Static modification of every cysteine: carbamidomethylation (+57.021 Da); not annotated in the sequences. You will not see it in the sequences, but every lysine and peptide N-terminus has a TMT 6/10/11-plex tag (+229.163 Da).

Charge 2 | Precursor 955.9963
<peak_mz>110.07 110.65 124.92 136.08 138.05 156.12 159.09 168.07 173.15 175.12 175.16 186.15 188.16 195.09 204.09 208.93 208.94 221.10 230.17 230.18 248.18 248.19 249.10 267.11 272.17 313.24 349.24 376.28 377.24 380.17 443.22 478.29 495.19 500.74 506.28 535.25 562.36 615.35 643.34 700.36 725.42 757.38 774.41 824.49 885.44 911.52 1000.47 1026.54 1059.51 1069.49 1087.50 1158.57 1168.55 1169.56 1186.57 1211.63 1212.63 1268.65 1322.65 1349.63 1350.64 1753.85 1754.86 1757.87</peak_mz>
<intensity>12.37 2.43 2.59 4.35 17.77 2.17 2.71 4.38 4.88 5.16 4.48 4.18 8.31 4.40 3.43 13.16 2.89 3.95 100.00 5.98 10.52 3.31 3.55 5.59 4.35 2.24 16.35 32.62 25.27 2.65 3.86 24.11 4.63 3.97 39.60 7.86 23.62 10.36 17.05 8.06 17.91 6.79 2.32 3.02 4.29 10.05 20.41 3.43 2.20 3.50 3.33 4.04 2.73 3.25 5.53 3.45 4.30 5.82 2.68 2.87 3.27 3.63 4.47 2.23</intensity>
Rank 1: FEHGGQDSVYWK
Estimated confidence: 99%
Modifications: only the fixed ones
Formula: C83[13C]8H129N19[15N]2O24
Error: +2.7 ppm
Intensity explained: 78%
Bond coverage: 11 of 11
Protein match: F-box only protein 2 (FBXO2, Q9UK22)
Location: 269-280
Protein's organism: Homo sapiens
Measured neutral mass: 1909.978 Da
Annotation: 110.07 [imm(H)], 136.08 [imm(Y)], 159.09 [imm(W)], 195.09 [internal-HG], 230.17 [whole tag], 249.10 [internal-EH-H2O], 267.11 [internal-EH], 349.24 [a1], 376.28 [y1], 377.24 [b1], 380.17 [internal-HGGQ], 443.22 [b6^2+], 478.29 [a2], 500.74 [b7^2+], 506.28 [b2], 535.25 [b8-H2O^2+], 562.36 [y2], 615.35 [a3], 643.34 [b3], 700.36 [b4], 725.42 [y3], 757.38 [b5], 824.49 [y4], 885.44 [b6], 911.52 [y5], 1000.47 [b7], 1026.54 [y6], 1059.51 [a8], 1069.49 [b8-H2O], 1087.50 [b8], 1158.57 [a9], 1168.55 [b9-H2O], 1169.56 [b9-H2O isotope], 1186.57 [b9], 1211.63 [y8], 1212.63 [y8 isotope], 1268.65 [y9], 1349.63 [b10], 1350.64 [b10 isotope]

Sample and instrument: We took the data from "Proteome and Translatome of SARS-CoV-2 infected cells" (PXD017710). The sample derives from Homo sapiens. The sample: run type: fraction series; material: cells; fraction: 5. For digestion, trypsin was used. Acquisition details: instrument Q Exactive HF, fragmentation HCD.